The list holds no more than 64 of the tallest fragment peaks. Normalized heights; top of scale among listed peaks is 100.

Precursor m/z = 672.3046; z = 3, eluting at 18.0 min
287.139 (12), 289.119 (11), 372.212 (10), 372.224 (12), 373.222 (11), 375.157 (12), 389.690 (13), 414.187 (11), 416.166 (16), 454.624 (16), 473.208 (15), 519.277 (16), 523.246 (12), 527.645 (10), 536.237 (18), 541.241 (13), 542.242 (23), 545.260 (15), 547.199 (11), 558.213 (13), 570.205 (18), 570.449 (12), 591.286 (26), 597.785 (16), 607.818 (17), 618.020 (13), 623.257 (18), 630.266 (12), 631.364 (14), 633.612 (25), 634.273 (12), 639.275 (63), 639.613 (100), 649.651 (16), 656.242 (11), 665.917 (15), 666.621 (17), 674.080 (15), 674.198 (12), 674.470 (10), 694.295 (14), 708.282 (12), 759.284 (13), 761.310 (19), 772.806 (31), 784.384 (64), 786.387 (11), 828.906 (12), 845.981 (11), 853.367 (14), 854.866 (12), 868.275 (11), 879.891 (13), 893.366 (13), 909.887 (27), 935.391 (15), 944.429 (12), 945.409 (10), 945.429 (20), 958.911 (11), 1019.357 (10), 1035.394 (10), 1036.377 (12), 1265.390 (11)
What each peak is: y16+++ isotope = 639.613 | y6 = 784.384 | y16+++ = 639.275 | y15++ = 909.887 | b10++ = 536.237 | precursor-NH3+++ = 666.621 | y8++ = 541.241 | y7 = 944.429 | y3 = 372.224
Top hit: VPNYTSGSQHC(cam)PWEPQK
Confidence in the match: strong, 90%
Modifications: carbamidomethylation on C11; Molecular formula: C88H127N25O28S; Calculated monoisotopic mass: 2013.9003 Da; Mass error: -4.1 ppm; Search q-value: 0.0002; Neutral mass: 2013.892 Da; Order not fixed by the main ion series: N3-Q9, P12-E14, P15-K17

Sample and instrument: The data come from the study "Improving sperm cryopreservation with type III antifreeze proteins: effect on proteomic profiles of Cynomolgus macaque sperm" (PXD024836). Experimental condition: organism: Macaca fascicularis; material: sperm. Peptides were generated by digestion with trypsin. MS used: timsTOF Pro.